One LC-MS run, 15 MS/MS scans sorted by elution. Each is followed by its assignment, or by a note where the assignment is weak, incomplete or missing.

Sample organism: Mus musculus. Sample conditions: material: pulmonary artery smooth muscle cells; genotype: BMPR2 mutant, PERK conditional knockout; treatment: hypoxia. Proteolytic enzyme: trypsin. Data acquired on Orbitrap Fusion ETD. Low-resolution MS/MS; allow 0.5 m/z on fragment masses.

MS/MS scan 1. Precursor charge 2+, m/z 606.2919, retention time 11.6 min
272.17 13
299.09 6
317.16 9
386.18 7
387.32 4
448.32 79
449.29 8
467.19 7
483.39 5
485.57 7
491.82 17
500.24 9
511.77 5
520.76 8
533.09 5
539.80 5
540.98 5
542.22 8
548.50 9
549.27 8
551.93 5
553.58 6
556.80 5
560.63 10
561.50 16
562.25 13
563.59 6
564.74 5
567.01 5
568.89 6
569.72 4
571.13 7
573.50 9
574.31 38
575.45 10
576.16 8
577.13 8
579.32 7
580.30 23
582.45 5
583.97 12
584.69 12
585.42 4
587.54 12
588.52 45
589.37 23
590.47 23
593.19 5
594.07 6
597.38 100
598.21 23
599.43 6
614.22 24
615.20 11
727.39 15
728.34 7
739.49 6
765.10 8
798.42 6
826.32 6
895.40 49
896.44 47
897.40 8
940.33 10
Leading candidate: N[Deamidated]GGSPALNNNPR, probability 0.98
Modified residues: deamidation on N1
Chemical formula: C48H78N18O19
Bond coverage: 8 of 11
Protein match: Phospholipid phosphatase 3 (Plpp3, Q99JY8)
Precursor neutral mass: 1210.569 Da
Ion assignments: y2 at 272.17, b4-H2O at 299.09, b4 at 317.16, y8(2+) at 448.32, b6-H2O at 467.19, y9(2+) at 491.82, y4 at 500.24, b7-H2O at 580.30, parent-H2O(2+) at 597.38, y5 at 614.22, y5 iso1 at 615.20, y6 at 727.39, y6 iso1 at 728.34, y7 at 798.42, b9 at 826.32, y8 at 895.40, b10 at 940.33

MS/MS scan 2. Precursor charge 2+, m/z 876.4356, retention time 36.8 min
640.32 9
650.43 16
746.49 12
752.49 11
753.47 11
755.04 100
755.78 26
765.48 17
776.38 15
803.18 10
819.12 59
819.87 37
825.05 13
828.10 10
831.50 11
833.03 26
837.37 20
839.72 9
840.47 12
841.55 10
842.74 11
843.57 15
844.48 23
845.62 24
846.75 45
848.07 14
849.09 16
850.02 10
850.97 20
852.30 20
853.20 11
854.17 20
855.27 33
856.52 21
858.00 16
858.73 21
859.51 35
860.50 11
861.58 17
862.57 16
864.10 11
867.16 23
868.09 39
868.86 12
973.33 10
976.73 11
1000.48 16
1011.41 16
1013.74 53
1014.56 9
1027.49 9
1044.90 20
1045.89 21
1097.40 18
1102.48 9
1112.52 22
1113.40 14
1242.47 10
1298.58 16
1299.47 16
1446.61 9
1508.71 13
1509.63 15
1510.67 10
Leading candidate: DKPLGETGTTGFQIC[Carbamidomethyl]K, probability 0.99
Modified residues: carbamidomethylation on C15
Chemical formula: C75H122N20O26S
Bond coverage: 6 of 15
Protein match: Macrophage-expressed gene 1 protein (Mpeg1, A1L314)
Precursor neutral mass: 1750.857 Da
Ion assignments: b6 at 640.32, y6 at 752.49, y14(2+) at 755.04, y15(2+) at 819.12, b10 at 1000.48, y9 at 1011.41, y10 at 1112.52, y10 iso1 at 1113.40, y12 at 1298.58, y12 iso1 at 1299.47, y14 at 1508.71, y14 iso1 at 1509.63

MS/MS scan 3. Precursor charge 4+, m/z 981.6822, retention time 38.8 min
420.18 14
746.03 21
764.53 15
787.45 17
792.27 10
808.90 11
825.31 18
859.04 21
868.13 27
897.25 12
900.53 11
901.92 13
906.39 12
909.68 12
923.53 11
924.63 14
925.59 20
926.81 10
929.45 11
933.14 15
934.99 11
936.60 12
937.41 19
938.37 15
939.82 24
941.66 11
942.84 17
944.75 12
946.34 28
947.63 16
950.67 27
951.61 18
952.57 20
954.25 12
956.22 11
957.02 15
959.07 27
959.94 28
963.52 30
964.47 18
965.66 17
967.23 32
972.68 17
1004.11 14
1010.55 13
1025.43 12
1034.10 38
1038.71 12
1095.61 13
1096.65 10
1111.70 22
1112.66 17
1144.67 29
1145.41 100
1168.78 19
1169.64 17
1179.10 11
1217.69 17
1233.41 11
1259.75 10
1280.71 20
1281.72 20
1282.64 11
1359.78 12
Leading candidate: TAMSTPHVAEPAENEHDEQDEN[Deamidated]GAEASAELRADAMAK, probability 0.75 / TAMSTPHVAEPAENEHDEQDENGAEASAELRADAMAK with an M+1 precursor, probability 0.10 / none of these, probability 0.15
The 1 Da shift has two readings: isotope or deamidation.
Protein match: Moesin (Msn, P26041)
Precursor neutral mass: 3922.700 Da
Ion assignments under the best match: y4 at 420.18, y15(2+) at 746.03, b8 at 825.31, y17(2+) or y24(3+) at 868.13, b17(2+) at 909.68, y18(2+) at 925.59, y26(3+) at 934.99, y27(3+) at 967.23, b10 at 1025.43, y29(3+) at 1034.10, b20(2+) at 1095.61, y21(2+) at 1111.70, b22(2+) at 1217.69, b24(2+) at 1281.72

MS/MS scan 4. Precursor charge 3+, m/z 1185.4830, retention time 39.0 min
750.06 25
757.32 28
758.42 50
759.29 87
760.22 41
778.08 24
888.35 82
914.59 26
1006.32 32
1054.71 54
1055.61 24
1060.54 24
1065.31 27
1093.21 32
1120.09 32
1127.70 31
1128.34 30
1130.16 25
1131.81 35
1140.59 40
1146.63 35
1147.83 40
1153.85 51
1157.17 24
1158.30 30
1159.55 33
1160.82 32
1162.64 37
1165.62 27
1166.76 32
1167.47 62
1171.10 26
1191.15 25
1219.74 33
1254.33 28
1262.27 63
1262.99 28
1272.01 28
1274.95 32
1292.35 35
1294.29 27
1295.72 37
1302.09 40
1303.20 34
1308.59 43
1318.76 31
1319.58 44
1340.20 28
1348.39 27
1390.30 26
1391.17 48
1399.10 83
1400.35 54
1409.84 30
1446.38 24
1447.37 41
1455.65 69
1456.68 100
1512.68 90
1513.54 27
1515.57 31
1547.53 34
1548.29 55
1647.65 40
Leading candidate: C[Carbamidomethyl]VAEALLC[Carbamidomethyl]NGQDDC[Carbamidomethyl]GDGSDERGC[Carbamidomethyl]HVNEC[Carbamidomethyl]LSR with an M+1 precursor, probability 0.90
Modified residues: carbamidomethylation on C1, carbamidomethylation on C8, carbamidomethylation on C14, carbamidomethylation on C23 and carbamidomethylation on C28
Chemical formula: C135H217N47O56S5
Bond coverage: 7 of 30
Protein match: Prolow-density lipoprotein receptor-related protein 1 (Lrp1, Q91ZX7)
Precursor neutral mass: 3553.427 Da (M+1 peak)
Ion assignments: b7 at 757.32, y15(2+) at 888.35, y18(2+) at 1054.71, b28(3+) or a10 at 1060.54, y22(2+) at 1262.27, y24(2+) at 1399.10, b13 or y25-H2O(2+) at 1446.38, y25(2+) at 1455.65, y27(2+) at 1547.53, y29(2+) at 1647.65

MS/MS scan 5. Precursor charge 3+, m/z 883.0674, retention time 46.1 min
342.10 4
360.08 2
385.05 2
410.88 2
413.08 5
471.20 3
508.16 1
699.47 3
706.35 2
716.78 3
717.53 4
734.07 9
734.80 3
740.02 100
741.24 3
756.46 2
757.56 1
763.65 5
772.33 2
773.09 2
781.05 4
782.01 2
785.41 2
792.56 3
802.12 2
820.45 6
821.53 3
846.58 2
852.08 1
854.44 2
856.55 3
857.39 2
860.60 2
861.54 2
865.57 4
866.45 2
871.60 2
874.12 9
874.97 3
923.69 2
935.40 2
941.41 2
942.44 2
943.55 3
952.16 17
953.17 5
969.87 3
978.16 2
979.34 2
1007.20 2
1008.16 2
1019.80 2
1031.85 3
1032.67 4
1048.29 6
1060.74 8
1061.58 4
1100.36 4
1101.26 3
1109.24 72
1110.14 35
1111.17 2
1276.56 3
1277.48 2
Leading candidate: C[Pyro-carbamidomethyl]ESAPGC[Carbamidomethyl]GVWQRPMIDNPNYKGK, probability 0.70 / none of these, probability 0.30
Precursor neutral mass: 2646.180 Da
Ion assignments: b3-H2O at 342.10, b3 at 360.08, b4-H2O at 413.08, y6 at 706.35, y12(2+) at 716.78, b13(2+) at 734.80, y19(3+) at 740.02, y13(2+) at 781.05, y7 at 820.45, y7 iso1 at 821.53, y14(2+) at 874.12, y15(2+) at 923.69, y16(2+) at 952.16, y17(2+) at 1031.85, y18(2+) at 1060.74, y19(2+) at 1109.24, y11 at 1276.56, y11 iso1 at 1277.48

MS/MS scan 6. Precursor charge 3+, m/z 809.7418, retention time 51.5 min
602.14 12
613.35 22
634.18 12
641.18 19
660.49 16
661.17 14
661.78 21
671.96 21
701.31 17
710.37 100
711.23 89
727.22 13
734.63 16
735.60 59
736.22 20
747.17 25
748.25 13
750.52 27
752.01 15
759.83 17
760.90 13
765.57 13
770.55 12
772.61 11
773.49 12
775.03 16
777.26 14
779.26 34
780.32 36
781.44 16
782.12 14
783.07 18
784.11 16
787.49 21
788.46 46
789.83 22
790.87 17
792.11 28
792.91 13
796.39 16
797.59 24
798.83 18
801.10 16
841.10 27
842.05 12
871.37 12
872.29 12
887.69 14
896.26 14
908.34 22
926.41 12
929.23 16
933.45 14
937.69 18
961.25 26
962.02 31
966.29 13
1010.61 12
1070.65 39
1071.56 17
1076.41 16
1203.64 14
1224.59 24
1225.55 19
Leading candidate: C[Pyro-carbamidomethyl]SEHHISIQKPSDVVNPLDLR, probability 0.65 / none of these, probability 0.35
Precursor neutral mass: 2426.204 Da
Ion assignments: b10(2+) at 602.14, y5 at 613.35, b5 at 634.18, y6-NH3 at 710.37, y6 at 727.22, b6 at 747.17, b6 iso1 at 748.25, b13(2+) or b20(3+) at 752.01, y14(2+) at 797.59, y15(2+) at 841.10, y17(2+) at 966.29, b19(2+) at 1070.65, b10 at 1203.64, y11 at 1224.59, y11 iso1 at 1225.55

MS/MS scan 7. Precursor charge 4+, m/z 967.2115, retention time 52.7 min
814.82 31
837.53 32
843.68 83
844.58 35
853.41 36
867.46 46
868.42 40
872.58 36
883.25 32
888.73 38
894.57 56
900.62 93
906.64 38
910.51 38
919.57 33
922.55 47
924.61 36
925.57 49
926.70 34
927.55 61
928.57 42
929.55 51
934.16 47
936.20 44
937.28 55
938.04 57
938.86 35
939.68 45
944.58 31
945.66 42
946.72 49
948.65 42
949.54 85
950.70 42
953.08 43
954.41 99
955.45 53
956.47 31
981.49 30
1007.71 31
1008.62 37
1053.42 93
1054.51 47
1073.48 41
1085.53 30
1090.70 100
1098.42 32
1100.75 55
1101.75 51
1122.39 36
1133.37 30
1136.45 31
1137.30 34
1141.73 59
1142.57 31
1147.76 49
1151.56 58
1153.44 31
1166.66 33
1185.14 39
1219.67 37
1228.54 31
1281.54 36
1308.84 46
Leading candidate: RPPGLEYC[Carbamidomethyl]YNPSHNPEEQLSSKDLVSC[Carbamidomethyl]AYQVAR with an M+1 precursor, probability 0.90
Modified residues: carbamidomethylation on C8 and carbamidomethylation on C27
Chemical formula: C166H254N48O55S2
Bond coverage: 11 of 32
Protein match: Fibroblast growth factor receptor 1 (Fgfr1, P16092)
Precursor neutral mass: 3864.817 Da (M+1 peak)
Ion assignments: y7 at 867.46, y8 at 954.41, y8 iso1 at 955.45, y9 at 1053.42, y9 iso1 at 1054.51, y19(2+) at 1090.70, b9 at 1136.45, b19(2+) at 1141.73, y20(2+) at 1147.76, y10 at 1166.66, b20(2+) at 1185.14, b21(2+) at 1228.54, y11 at 1281.54

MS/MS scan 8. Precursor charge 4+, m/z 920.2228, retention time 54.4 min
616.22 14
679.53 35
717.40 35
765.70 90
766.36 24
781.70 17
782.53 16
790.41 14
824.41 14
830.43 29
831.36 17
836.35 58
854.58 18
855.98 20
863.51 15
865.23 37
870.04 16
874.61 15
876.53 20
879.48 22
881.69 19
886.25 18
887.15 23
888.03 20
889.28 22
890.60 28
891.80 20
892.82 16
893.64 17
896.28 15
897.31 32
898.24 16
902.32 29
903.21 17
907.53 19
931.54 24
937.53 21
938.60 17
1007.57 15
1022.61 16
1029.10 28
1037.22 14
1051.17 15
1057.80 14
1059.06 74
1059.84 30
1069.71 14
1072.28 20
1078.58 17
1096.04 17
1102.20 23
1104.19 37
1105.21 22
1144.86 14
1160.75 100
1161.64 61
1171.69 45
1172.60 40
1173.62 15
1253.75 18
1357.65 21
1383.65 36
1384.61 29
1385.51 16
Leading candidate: YGPQFTLQHVPDYRQNVYIPGSNATLTNAAGKR with an M+1 precursor, probability 0.90
Modified residues: none
Chemical formula: C164H250N48O49
Bond coverage: 8 of 32
Precursor neutral mass: 3676.862 Da (M+1 peak)
Ion assignments: y14(2+) at 679.53, y7 at 717.40, y21(3+) at 765.70, b7-NH3 at 790.41, y8 at 830.43, y8 iso1 at 831.36, y23(3+) at 836.35, y9 at 931.54, b17(2+) at 1022.61, b18(2+) at 1104.19, b19(2+) at 1160.75, b10 at 1171.69, b10 iso1 at 1172.60, y23(2+) at 1253.75, y14 at 1357.65, b12 at 1383.65, b12 iso1 at 1384.61

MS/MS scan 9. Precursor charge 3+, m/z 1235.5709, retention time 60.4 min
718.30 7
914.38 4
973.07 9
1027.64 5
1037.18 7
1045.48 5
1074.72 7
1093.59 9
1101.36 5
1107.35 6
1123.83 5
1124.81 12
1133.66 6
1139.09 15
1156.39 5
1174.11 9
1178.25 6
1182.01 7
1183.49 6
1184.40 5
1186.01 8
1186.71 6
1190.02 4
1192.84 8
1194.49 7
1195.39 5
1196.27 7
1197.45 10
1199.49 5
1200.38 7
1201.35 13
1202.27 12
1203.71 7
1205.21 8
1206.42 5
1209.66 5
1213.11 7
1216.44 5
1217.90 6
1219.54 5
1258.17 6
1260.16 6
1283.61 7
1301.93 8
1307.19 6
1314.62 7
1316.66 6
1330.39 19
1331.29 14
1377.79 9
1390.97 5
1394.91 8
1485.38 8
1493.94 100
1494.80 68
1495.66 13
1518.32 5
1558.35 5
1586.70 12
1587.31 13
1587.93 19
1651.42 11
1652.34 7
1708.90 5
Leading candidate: C[Carbamidomethyl]ELEGEPTEGSDLTLQC[Carbamidomethyl]ESASGTKPIVYYWQR with an M+1 precursor, probability 0.90
Modified residues: carbamidomethylation on C1 and carbamidomethylation on C17
Chemical formula: C159H243N41O57S2
Bond coverage: 14 of 31
Protein match: CXADR-like membrane protein (Clmp, Q8R373)
Precursor neutral mass: 3703.691 Da (M+1 peak)
Ion assignments: b6 at 718.30, y6 at 914.38, y16(2+) at 973.07, y7 at 1027.64, y17(2+) at 1037.18, b9 at 1045.48, y18(2+) at 1093.59, y8 at 1124.81, y21(2+) at 1258.17, y22(2+) at 1301.93, y23(2+) at 1330.39, y24(2+) at 1394.91, y26(2+) at 1493.94, y27(2+) at 1558.35, y28(2+) at 1586.70, y29(2+) at 1651.42

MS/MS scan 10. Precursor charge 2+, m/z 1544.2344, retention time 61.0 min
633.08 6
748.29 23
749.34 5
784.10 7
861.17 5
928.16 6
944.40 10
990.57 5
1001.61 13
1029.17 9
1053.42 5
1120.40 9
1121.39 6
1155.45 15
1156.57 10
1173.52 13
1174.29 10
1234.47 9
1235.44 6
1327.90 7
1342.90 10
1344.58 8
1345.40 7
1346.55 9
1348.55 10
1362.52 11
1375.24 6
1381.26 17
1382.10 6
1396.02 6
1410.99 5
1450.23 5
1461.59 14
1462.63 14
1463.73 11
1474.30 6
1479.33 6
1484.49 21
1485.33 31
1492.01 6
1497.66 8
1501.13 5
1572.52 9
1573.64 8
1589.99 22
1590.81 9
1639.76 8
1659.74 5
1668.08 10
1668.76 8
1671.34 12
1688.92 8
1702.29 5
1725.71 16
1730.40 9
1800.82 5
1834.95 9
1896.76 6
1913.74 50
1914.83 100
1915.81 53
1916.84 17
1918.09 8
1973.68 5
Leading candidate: NLVSWESQTQPQVQVQDEEITEDDLR with an M+1 precursor, probability 0.90
Modified residues: none
Chemical formula: C130H204N36O51
Bond coverage: 9 of 25
Protein match: Syntaxin-7 (Stx7, O70439)
Precursor neutral mass: 3086.454 Da (M+1 peak)
Ion assignments: y6 at 748.29, y6 iso1 at 749.34, b8 at 944.40, y8 at 990.57, b10-H2O at 1155.45, b10 at 1173.52, y10 at 1234.47, y10 iso1 at 1235.44, y11-H2O at 1344.58, y11-H2O iso1 at 1345.40, y11 at 1362.52, y12 at 1461.59, y12 iso1 at 1462.63, b13 at 1497.66, y14 at 1688.92, b16-H2O at 1834.95, y16-NH3 at 1896.76, y16 at 1913.74

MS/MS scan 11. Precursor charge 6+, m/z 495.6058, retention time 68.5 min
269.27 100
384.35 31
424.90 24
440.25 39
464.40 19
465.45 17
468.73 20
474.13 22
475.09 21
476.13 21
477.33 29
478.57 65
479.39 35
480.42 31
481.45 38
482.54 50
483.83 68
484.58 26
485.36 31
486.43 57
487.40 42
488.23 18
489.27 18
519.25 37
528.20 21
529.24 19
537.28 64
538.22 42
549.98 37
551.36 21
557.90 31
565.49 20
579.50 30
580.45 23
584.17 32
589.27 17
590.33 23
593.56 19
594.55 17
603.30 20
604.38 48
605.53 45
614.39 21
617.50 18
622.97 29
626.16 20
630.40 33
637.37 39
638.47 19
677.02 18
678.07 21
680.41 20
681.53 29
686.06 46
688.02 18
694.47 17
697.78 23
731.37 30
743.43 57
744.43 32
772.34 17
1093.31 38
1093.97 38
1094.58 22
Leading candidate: KPAAGLSAAPVPPAAAPLLDFSSDSVPPAPR with an M+1 precursor, probability 0.90
Modified residues: none
Chemical formula: C135H215N35O40
Bond coverage: 7 of 30
Protein match: Reticulon-4 (Rtn4, Q99P72)
Precursor neutral mass: 2967.591 Da (M+1 peak)
Ion assignments: a3 or y5(2+) at 269.27, b9(2+) at 384.35, y4 at 440.25, b11(2+) at 482.54, y5-H2O at 519.25, y5 at 537.28, b13(2+) at 579.50, b16-H2O(2+) at 677.02, b16(2+) at 686.06, y13(2+) at 694.47

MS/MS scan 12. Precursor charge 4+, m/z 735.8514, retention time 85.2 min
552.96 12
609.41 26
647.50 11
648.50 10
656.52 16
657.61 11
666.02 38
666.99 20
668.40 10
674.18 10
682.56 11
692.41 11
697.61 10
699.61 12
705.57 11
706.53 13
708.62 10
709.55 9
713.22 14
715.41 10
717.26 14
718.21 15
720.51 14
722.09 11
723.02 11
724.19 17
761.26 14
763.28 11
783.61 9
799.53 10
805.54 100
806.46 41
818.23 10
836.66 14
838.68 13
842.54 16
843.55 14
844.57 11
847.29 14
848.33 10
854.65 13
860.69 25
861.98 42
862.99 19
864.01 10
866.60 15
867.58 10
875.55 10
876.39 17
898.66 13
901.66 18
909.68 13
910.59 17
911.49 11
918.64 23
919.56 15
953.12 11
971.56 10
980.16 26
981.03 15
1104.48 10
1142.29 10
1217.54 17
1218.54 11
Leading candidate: VADSSPFASELLIPDDC[Carbamidomethyl]FVLDNGLC[Carbamidomethyl]GK with an M+1 precursor, probability 0.90
Modified residues: carbamidomethylation on C17 and carbamidomethylation on C25
Chemical formula: C128H199N31O44S2
Bond coverage: 5 of 26
Protein match: Macrophage-capping protein (Capg, Q99LB4)
Precursor neutral mass: 2939.376 Da (M+1 peak)
Ion assignments: b13(2+) at 666.02, y7 at 763.28, y14(2+) at 805.54, y15(2+) at 861.98, y8 at 876.39, y16(2+) at 918.64, b11 at 1104.48, b12 at 1217.54, b12 iso1 at 1218.54

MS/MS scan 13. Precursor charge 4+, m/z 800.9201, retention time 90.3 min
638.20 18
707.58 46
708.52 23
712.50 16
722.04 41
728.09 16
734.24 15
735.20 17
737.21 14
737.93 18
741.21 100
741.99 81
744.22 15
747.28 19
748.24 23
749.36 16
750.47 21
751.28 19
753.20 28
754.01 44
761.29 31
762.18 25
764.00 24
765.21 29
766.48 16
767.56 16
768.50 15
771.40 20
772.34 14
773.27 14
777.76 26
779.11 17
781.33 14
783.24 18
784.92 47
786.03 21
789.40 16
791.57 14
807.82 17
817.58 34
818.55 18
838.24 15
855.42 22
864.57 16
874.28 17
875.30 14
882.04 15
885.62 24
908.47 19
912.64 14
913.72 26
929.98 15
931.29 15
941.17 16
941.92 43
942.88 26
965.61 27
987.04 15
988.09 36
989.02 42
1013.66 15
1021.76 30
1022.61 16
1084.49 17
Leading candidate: FMC[Carbamidomethyl]AQLPNPVLDSISIIDTPGILSGEKQR with an M+1 precursor, probability 0.50 / none of these, probability 0.50
Precursor neutral mass: 3199.651 Da (M+1 peak)
Ion assignments: b5 at 638.20, y13(2+) at 707.58, y14(2+) at 764.00, y22(3+) or b14-H2O(2+) at 784.92, y7 at 817.58, y7 iso1 at 818.55, y19(2+) at 1021.76, y10 at 1084.49

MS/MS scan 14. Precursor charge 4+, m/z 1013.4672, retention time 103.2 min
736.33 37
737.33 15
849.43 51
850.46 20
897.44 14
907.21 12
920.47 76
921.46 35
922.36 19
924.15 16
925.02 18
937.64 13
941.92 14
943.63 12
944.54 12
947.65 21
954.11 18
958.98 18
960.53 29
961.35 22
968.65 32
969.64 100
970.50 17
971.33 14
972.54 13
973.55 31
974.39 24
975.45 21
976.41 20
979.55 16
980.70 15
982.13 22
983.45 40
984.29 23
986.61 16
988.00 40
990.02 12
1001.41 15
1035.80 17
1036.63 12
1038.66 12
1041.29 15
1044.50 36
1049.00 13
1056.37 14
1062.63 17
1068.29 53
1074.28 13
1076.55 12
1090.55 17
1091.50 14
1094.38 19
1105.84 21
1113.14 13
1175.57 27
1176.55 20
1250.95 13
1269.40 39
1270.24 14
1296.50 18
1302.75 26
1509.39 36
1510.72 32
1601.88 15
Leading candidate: GILGYTEDQVVSC[Carbamidomethyl]DFNSNSHSSTFDAGAGIALNDNFVK with an M+1 precursor, probability 0.35 / GILGYTEDQVVSC[Carbamidomethyl]DFN[Deamidated]SNSHSSTFDAGAGIALNDNFVK, probability 0.05 / GILGYTEDQVVSC[Carbamidomethyl]DFNSN[Deamidated]SHSSTFDAGAGIALNDNFVK, probability 0.05 / none of these, probability 0.55
Precursor neutral mass: 4049.840 Da (M+1 peak)
Ion assignments under the best match: y6 at 736.33, y6 iso1 at 737.33, y7 or b8 at 849.43, y8 at 920.47, y8 iso1 at 921.46, b10 at 1076.55, y10 at 1090.55, y10 iso1 at 1091.50, b11 at 1175.57, b11 iso1 at 1176.55, b29(2+) at 1509.39

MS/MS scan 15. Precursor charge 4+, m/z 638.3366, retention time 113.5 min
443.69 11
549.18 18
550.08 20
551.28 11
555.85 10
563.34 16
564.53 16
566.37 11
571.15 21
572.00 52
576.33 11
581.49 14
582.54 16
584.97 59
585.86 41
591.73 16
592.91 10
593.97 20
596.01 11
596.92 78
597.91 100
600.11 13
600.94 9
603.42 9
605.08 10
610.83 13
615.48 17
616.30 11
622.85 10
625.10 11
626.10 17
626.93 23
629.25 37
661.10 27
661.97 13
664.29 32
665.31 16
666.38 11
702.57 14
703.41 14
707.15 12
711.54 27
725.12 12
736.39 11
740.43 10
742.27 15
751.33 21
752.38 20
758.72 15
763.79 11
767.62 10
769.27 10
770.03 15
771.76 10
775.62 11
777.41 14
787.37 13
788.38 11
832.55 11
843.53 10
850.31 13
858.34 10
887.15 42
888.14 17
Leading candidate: IQEEGTEVELTGKGATEITTTITK with an M+1 precursor, probability 0.99
Modified residues: none
Chemical formula: C108H185N27O43
Bond coverage: 8 of 23
Protein match: Alpha-2-macroglobulin (A2M, Q7SIH1)
Precursor neutral mass: 2549.317 Da (M+1 peak)
Ion assignments: y5 at 563.34, y13(2+) at 661.10, y6 at 664.29, y6 iso1 at 665.31, y14(2+) at 711.54, b14(2+) at 736.39, y7 at 777.41, b7 at 787.37, y16(2+) at 832.55, b17(2+) at 887.15